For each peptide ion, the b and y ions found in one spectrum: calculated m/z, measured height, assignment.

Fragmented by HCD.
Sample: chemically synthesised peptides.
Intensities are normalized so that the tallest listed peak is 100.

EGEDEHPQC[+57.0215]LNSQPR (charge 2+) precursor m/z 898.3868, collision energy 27
272.172=12 y2
618.799=19 y10^2+
683.320=19 y11^2+
697.242=44 b6
740.833=12 y12^2+
833.866=12 y14^2+
874.420=6 y7
1099.531=100 y9

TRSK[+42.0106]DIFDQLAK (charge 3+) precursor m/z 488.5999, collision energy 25
147.113=5 y1
218.150=6 y2
258.156=7 b2
287.663=1 y5^2+
315.664=35 b5^2+
331.234=4 y3
361.198=20 y6^2+
372.206=10 b6^2+
417.740=3 y7^2+
445.740=3 b7^2+
459.293=10 y4
503.254=2 b8^2+
515.294=12 b4
567.283=2 b9^2+
574.320=53 y5
623.825=1 b10^2+
630.321=93 b5
721.388=100 y6
743.405=44 b6
834.472=7 y7
890.473=2 b7
949.499=5 y8
1005.500=1 b8
1133.559=2 b9

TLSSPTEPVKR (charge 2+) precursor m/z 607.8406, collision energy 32
175.119=15 y1
215.139=57 b2
302.171=11 b3
303.214=2 y2
365.216=2 y6^2+
389.203=3 b4
413.743=54 y7^2+
457.259=25 y8^2+
499.335=26 y4
500.775=32 y9^2+
557.317=6 y10^2+
628.378=6 y5
729.425=13 y6
826.478=80 y7
913.510=21 y8
1000.542=100 y9

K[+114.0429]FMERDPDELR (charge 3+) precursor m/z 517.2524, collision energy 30
175.119=5 y1
288.203=18 y2
315.166=7 y5^2+
390.214=2 b2
417.246=10 y3
450.730=8 y7^2+
461.216=6 b6^2+
515.252=17 y8^2+
521.254=2 b3
567.256=3 b8^2+
580.772=100 y9^2+
629.325=28 y5
631.777=3 b9^2+
654.306=81 y10^2+
921.425=2 b6

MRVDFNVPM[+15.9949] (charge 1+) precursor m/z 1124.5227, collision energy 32
166.053=3 y1
263.106=18 y2
288.149=10 b2
362.174=9 y3
387.217=5 b3
476.217=15 y4
502.244=100 b4
649.313=12 b5
763.356=35 b6
862.424=43 b7
959.477=20 b8

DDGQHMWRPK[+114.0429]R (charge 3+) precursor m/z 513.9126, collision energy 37
175.119=24 y1
231.061=19 b2
288.083=4 b3
335.709=7 y4^2+
428.749=35 y5^2+
494.269=71 y6^2+
514.310=38 y3
562.798=100 y7^2+
626.828=15 y8^2+
655.338=53 y9^2+
712.852=9 y10^2+

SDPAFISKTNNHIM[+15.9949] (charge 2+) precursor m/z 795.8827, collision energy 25
166.053=2 y1
279.137=7 y2
300.119=2 b3
371.156=8 b4
416.196=3 y3
518.225=13 b5
610.808=7 y10^2+
631.309=12 b6
644.282=2 y5
656.818=12 b12^2+
694.853=100 y12^2+
713.360=18 b13^2+
718.341=2 b7
745.330=8 y6
873.425=5 y7
960.457=20 y8
1073.541=12 y9
1175.569=2 b11
1220.609=3 y10
1312.628=2 b12

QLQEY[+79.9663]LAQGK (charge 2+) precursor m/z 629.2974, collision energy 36
147.113=36 y1
204.134=100 y2
242.150=25 b2
332.193=43 y3
370.208=8 b3
403.230=68 y4
516.314=35 y5
759.344=42 y6
888.386=37 y7
1129.529=3 y9

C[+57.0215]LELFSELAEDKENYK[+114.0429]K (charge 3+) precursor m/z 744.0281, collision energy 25
147.113=3 y1
274.122=24 b2
389.251=3 y2
403.165=25 b3
462.251=2 y6^2+
516.249=7 b4
519.764=2 y7^2+
552.314=1 y3
584.286=1 y8^2+
619.804=4 y9^2+
663.317=2 b5
666.357=2 y4
676.346=5 y10^2+
740.868=5 y11^2+
784.384=28 y12^2+
795.400=3 y5
857.918=55 y13^2+
914.460=47 y14^2+
923.495=3 y6
978.981=100 y15^2+
992.476=1 b8
1035.523=10 y16^2+
1038.521=3 y7
1167.564=4 y8
1238.601=4 y9